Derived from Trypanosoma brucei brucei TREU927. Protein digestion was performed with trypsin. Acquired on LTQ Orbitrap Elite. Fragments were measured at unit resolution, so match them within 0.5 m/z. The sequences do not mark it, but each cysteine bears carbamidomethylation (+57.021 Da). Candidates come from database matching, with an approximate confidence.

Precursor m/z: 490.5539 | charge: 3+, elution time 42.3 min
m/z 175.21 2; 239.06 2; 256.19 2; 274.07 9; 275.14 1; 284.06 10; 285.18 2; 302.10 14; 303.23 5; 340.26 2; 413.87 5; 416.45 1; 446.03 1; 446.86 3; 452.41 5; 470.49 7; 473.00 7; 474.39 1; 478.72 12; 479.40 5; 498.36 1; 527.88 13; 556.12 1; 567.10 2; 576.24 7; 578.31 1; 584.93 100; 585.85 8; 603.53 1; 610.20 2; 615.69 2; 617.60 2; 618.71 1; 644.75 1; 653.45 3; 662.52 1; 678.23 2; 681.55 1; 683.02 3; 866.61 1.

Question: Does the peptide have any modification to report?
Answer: No modification to report.

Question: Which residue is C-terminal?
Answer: Arginine (R)

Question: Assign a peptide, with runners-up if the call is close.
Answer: DWNDLFTCDKR
Confidence: very high, 99%

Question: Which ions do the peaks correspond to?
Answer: 175.21 -> y1+, 274.07 -> a2+, 284.06 -> b2-H2O+, 302.10 -> b2+, 340.26 -> y5++, 413.87 -> y6++, 452.41 -> y10+++, 470.49 -> y7++, 527.88 -> y8++, 584.93 -> y9++, 678.23 -> y10++

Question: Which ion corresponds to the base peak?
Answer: The signal at m/z 584.93 is annotated y9++: the last 9 residues (NDLFTCDKR), charge 2+.

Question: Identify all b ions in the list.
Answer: b2.

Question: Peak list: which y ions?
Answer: y1, y5, y6, y7, y8, y9 and y10.

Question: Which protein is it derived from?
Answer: Small ribosomal subunit protein mS41 (Tb10.26.0750, Q389L3), residues 80 to 90.